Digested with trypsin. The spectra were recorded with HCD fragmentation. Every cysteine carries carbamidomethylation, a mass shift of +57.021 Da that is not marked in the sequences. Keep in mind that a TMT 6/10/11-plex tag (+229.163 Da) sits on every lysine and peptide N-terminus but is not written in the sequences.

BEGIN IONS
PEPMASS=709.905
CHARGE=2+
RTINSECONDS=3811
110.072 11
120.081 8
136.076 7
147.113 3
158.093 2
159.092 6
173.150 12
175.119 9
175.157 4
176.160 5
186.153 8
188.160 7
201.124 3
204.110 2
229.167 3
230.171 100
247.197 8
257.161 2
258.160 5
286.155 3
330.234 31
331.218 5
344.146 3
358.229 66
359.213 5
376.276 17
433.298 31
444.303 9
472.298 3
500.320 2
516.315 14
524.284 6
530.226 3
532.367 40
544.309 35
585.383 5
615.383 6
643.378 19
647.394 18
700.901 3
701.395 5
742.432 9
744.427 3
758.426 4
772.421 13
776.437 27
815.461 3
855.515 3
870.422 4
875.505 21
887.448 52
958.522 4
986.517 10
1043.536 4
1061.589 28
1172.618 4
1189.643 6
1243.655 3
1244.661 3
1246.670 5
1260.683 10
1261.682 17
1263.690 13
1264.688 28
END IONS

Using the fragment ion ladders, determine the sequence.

Given a precursor m/z of 709.905 and a charge of 2+, the neutral mass equals 1417.795 Da.

From a start of water plus a proton (19.018), the y ions read from the C-terminal end:
y1 376.276: +357.258 = K(+229.16)
y2 433.298: +57.022 = G
y3 532.367: +99.069 = V
y4 647.394: +115.027 = D
y5 776.437: +129.043 = E
y6 875.505: +99.068 = V
y7 1061.589: +186.084 = W
Intact peptide (MH+) less the final y ion: 357.21 = Q with the terminal +229.16

b series, read from the N-terminus, beginning at a proton (1.007):
b1 358.229: +357.222 = Q with the terminal +229.16
b2 544.309: +186.080 = W
b3 643.378: +99.069 = V
b4 772.421: +129.043 = E
b5 887.448: +115.027 = D
b6 986.517: +99.069 = V
b7 1043.536: +57.019 = G
From: last b ion; to: whole peptide (MH+ - H2O); difference: 357.26 = K(+229.16)

QWVEDVGK matches; calculated mass 1417.797 Da.

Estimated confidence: near certain
Assigned peaks:
m/z 159.092: W immonium
m/z 230.171: whole tag
m/z 258.160: int(WV-CO)
m/z 286.155: int(WV)
m/z 330.234: a1
m/z 344.146: int(VED)
m/z 358.229: b1
m/z 376.276: y1
m/z 433.298: y2
m/z 516.315: a2
m/z 530.226: int(WVED)
m/z 532.367: y3
m/z 544.309: b2
m/z 615.383: a3
m/z 643.378: b3
m/z 647.394: y4
m/z 700.901: precursor-H2O++
m/z 701.395: precursor-NH3++
m/z 744.427: a4
m/z 758.426: y5-H2O
m/z 772.421: b4
m/z 776.437: y5
m/z 870.422: b5-NH3
m/z 875.505: y6
m/z 887.448: b5
m/z 958.522: a6
m/z 986.517: b6
m/z 1043.536: b7
m/z 1061.589: y7